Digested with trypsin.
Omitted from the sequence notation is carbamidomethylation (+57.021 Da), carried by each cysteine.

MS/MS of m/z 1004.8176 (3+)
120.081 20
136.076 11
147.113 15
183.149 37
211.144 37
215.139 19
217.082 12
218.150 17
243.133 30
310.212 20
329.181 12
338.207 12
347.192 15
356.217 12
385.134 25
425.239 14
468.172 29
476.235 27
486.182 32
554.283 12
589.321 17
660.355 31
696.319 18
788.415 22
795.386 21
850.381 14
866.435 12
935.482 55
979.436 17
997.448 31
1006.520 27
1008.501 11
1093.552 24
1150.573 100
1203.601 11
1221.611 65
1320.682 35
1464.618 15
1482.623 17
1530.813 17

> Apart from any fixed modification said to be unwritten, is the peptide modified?
None.

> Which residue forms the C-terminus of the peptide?
K (lysine).

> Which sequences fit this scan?
ELLSEYDFPGDDTPIVAGSAFQALEEAK
Estimated confidence: near certain, 99%

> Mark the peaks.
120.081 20 F immonium
136.076 11 Y immonium
147.113 15 y1
183.149 37 internal-PI-CO
211.144 37 internal-PI
215.139 19 a2
217.082 12 internal-SE
218.150 17 y2
243.133 30 b2
310.212 20 internal-PIV
329.181 12 y3-H2O
338.207 12 b3-H2O
347.192 15 y3
356.217 12 b3
385.134 25 internal-PGDD
425.239 14 b4-H2O
468.172 29 unknown
476.235 27 y4
486.182 32 internal-PGDDT
554.283 12 b5-H2O
589.321 17 y5
660.355 31 y6
696.319 18 unknown
788.415 22 y7
795.386 21 unknown
850.381 14 b7
866.435 12 unknown
935.482 55 y8
979.436 17 b8-H2O
997.448 31 b8
1006.520 27 y9
1008.501 11 y20++
1093.552 24 y10
1150.573 100 y11
1203.601 11 y12-H2O
1221.611 65 y12
1320.682 35 y13
1464.618 15 b13-H2O
1482.623 17 b13
1530.813 17 y15

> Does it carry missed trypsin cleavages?
No missed sites.

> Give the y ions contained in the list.
y1, y2, y3, y4, y5, y6, y7, y8, y9, y10, y11, y12, y13, y15 and y20.

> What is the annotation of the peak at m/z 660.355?
The ion at m/z 660.355 is y6, corresponding to the last 6 residues (ALEEAK), charge 1+.

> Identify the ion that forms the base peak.
Identity of m/z 1150.573: y11 - the last 11 residues (GSAFQALEEAK), charge 1+.